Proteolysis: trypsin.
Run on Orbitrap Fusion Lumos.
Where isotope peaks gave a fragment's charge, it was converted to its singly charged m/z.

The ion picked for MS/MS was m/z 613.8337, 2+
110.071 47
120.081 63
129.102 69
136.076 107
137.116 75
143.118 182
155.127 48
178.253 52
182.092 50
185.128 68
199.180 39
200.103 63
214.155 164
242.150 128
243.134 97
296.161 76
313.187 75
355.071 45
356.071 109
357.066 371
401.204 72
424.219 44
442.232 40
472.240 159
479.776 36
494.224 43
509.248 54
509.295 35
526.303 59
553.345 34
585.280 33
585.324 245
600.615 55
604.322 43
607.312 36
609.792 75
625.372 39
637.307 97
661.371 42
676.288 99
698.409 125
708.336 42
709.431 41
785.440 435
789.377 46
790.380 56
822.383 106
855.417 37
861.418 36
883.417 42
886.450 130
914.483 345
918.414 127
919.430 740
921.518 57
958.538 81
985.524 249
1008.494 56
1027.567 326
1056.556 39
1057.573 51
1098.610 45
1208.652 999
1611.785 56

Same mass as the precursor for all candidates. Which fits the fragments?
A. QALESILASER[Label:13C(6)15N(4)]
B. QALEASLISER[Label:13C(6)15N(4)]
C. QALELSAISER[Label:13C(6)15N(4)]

Choice A, QALESILASER[Label:13C(6)15N(4)]. The b and y ion matches total 12 for A, 9 for B and 10 for C.

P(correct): 99%
Assigned peaks: 182.09 = b2-H2O, 185.13 = y1, 200.10 = b2, 296.16 = b3-NH3, 313.19 = b3, 401.20 = y3, 424.22 = b4-H2O, 442.23 = b4, 472.24 = y4, 585.32 = y5, 698.41 = y6, 785.44 = y7, 914.48 = y8, 1027.57 = y9, 1098.61 = y10